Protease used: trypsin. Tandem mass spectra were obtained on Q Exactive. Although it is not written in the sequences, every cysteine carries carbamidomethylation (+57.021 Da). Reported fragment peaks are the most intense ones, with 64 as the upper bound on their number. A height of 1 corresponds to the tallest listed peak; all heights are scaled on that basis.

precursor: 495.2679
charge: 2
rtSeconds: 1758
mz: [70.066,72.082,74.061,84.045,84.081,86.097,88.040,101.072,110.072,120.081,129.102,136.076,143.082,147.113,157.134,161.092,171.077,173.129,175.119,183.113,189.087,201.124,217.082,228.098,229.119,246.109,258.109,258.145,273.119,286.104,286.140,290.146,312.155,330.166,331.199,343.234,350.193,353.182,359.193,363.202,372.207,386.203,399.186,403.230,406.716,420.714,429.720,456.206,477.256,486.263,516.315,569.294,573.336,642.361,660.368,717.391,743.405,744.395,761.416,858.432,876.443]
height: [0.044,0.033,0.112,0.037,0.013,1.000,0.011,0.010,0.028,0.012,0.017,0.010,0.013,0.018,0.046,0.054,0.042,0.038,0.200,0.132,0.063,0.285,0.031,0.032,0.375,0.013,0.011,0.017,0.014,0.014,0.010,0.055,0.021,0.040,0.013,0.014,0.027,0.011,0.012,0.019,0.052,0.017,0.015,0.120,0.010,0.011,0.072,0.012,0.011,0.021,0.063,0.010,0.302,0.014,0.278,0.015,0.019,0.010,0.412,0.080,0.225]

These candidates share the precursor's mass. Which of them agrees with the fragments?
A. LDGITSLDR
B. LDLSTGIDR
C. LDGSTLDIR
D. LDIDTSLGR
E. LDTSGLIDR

E, sequence LDTSGLIDR. Counting the matched b and y ions gives 7 for A, 6 for B, 7 for C, 4 for D and 10 for E.

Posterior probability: 99%
Annotated peaks:
immonium T: 74.061
immonium L/I: 86.097
immonium D: 88.040
TS-CO internal: 161.092
TS-H2O internal: 171.077
y1: 175.119
TS internal: 189.087
a2: 201.124
DT internal: 217.082
TSG-H2O internal: 228.098
b2: 229.119
TSG internal: 246.109
SGL internal: 258.145
y2-NH3: 273.119
y2: 290.146
b3-H2O: 312.155
b3: 330.166
TSGL internal: 359.193
y7-H2O^2: 372.207
y3-NH3: 386.203
b4-H2O: 399.186
y3: 403.230
y8-H2O^2: 429.720
b5-H2O: 456.206
precursor-H2O^2: 486.263
y4: 516.315
b6-H2O: 569.294
y5: 573.336
y6-H2O: 642.361
y6: 660.368
y7-H2O: 743.405
y7-NH3: 744.395
y7: 761.416
y8-H2O: 858.432
y8: 876.443